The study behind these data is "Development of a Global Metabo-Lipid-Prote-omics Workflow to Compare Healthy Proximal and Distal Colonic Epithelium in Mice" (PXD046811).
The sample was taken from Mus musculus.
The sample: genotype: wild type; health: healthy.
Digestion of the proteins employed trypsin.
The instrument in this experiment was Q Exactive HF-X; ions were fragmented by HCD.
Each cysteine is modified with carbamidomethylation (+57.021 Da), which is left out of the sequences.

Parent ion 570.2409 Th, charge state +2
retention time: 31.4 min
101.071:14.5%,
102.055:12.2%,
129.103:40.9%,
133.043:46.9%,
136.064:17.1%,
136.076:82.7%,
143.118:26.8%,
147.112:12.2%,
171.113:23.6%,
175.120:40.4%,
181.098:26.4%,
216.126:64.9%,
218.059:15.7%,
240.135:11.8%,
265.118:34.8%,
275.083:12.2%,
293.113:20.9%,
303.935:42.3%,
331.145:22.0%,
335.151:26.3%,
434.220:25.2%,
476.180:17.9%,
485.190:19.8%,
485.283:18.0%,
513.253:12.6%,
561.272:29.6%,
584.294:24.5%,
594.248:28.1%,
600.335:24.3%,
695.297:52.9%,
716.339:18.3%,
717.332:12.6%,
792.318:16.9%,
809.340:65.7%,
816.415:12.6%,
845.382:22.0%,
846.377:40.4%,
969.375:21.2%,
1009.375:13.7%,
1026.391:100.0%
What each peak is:
133.043 Imm-C(cam)
143.118 a(2)+
171.113 b(2)+
175.120 y(1)+
218.059 internal GC
275.083 internal CN
331.145 b(3)+
335.151 y(2)+
434.220 y(3)+
476.180 y(7)-H2O++
485.190 y(7)++
594.248 y(4)+
695.297 y(5)+
792.318 y(6)-NH3+
809.340 y(6)+
969.375 y(7)+
1009.375 y(8)-NH3+
1026.391 y(8)+
Potential peptides:
1. IGCNTCVCR - 99%
Molecular formula: C42H74N16O15S3; Explained intensity: 49%; Bonds covered: 8 of 8; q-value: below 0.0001; Source protein: von Willebrand factor (Vwf, Q8CIZ8); Position in protein: 844-852; Taxon: Mus musculus; Neutral mass: 1138.467 Da